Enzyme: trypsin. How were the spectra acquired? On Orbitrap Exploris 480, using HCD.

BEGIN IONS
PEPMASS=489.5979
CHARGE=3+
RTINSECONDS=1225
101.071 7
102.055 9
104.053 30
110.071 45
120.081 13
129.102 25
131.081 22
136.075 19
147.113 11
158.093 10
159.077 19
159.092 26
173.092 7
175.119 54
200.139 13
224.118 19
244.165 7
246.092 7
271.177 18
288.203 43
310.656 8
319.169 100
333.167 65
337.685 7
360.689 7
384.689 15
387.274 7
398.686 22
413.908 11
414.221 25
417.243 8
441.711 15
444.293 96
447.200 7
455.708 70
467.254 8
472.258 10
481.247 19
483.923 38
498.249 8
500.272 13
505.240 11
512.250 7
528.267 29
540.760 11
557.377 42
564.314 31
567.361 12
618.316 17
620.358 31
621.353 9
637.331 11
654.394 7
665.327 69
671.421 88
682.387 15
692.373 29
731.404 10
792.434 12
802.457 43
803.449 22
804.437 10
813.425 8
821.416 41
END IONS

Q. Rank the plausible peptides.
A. WRNAHMNIGVIR 0.99

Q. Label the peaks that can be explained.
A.
* 444.29 = y4
* 671.42 = y6
* 455.71 = b7++
* 665.33 = b5
* 333.17 = b5++
* 175.12 = y1
* 110.07 = imm(H)
* 288.20 = y2
* 802.46 = y7
* 557.38 = y5
* 483.92 = precursor-NH3+++
* 104.05 = imm(M)
* 528.27 = b4
* 159.09 = imm(W)
* 398.69 = b6++
* 271.18 = y2-NH3
* 500.27 = a4
* 540.76 = b9++
* 637.33 = a5
* 158.09 = y1-NH3
* 512.25 = b8++
* 447.20 = b7-NH3++
* 387.27 = y3
* 654.39 = y6-NH3
* 246.09 = internal-MN
Likely co-fragmented peptide: SAEQFEIR, 2+, precursor 490.25. Ions: b2 159.08, y3 417.24, y4 564.31, y5 692.37, y6 821.42